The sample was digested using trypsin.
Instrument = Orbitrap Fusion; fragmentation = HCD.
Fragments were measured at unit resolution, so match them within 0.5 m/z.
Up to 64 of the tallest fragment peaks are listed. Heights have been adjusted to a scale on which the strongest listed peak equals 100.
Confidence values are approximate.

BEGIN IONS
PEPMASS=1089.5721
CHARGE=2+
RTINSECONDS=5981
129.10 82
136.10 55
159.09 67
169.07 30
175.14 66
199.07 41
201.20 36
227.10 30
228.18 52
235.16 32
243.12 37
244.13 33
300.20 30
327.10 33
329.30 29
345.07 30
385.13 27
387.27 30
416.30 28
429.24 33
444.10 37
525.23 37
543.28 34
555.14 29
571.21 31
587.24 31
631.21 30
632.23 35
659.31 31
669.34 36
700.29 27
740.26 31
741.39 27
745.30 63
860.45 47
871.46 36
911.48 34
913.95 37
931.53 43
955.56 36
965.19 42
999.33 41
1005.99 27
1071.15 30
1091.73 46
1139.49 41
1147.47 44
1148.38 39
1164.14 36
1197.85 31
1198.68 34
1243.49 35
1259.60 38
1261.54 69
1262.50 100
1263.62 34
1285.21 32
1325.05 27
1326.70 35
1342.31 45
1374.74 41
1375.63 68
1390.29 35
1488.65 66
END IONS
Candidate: VVSSGLFLIDSEAN[+0.9840]ISGALER
Chance of being right: 99%
PTMs: deamidation on N14
Chemical formula: C95H156N24O34
Monoisotopic mass: 2177.1216 Da
Precursor mass error: +3.7 ppm
Intensity explained: 29%
Bond coverage: 11 of 20
Order not fixed by the main ion series: S3-L6, S11-E12, S16-E20
Fragment assignments: 175.14 is y1+, 199.07 is b2+, 345.07 is a4+, 525.23 is b6-H2O+, 543.28 is b6+, 632.23 is y6+, 745.30 is y7+, 860.45 is y8+, 931.53 is y9+, 1147.47 is y11+, 1148.38 is y11+ iso1, 1262.50 is y12+, 1263.62 is y12+ iso1, 1375.63 is y13+, 1488.65 is y14+